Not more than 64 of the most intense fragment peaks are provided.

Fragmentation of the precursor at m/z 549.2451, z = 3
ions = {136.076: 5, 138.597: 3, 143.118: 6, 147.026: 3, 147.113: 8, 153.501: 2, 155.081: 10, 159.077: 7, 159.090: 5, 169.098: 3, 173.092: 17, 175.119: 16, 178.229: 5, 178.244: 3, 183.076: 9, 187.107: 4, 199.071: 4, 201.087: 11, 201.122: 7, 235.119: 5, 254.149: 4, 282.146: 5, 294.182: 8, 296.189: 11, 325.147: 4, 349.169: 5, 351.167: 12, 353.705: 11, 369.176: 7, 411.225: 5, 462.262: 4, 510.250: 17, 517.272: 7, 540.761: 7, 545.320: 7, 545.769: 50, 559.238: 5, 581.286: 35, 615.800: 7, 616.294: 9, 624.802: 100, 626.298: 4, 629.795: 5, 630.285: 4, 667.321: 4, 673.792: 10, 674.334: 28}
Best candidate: EAVSAAS(ph)EDDIFRR [99%]
PTMs: phosphorylation on S7 | Monoisotopic mass: 1644.7145 Da | Precursor mass error: -0.6 ppm | Bonds covered: 8 of 13 | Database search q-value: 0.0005 | Protein match: Voltage-dependent L-type calcium channel subunit alpha-1C (Cacna1c, Q01815) | Location: 1685-1698 | Precursor neutral mass: 1644.713 Da | Residues whose order the peaks leave open: E1-A2, S7-E8, I11-R13
Assignments: y1 (175.119), y4(2+) (296.189), y5(2+) (353.705), y6(2+) (411.225), y8(2+) (559.238), y10(2+) (630.285), y11(2+) (673.792), b2 (201.087), y8-98(2+) (510.250), y9-98(2+) (545.769), y10-98(2+) (581.286), y11-98(2+) (624.802), y12-98(2+) (674.334), b2-18 (183.076), b3-18 (282.146), b4-18 (369.176), a2 (173.092), int SA (159.077), int VS-18 (169.098), int VS (187.107)

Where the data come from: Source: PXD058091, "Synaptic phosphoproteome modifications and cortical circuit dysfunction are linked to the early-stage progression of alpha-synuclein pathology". Source organism: Mus musculus. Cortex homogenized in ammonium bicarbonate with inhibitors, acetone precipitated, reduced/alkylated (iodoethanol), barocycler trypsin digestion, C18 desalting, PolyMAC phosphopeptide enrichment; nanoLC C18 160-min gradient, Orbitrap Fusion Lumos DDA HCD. Experimental condition: strain: C57; material: sensorimotor cortex homogenate; treatment: alpha-synuclein preformed fibrils; time: 3 months post-injection; extract: phosphopeptide enrichment (PolyMAC). Proteins were digested with trypsin. Spectra were recorded on Orbitrap Fusion Lumos using HCD fragmentation.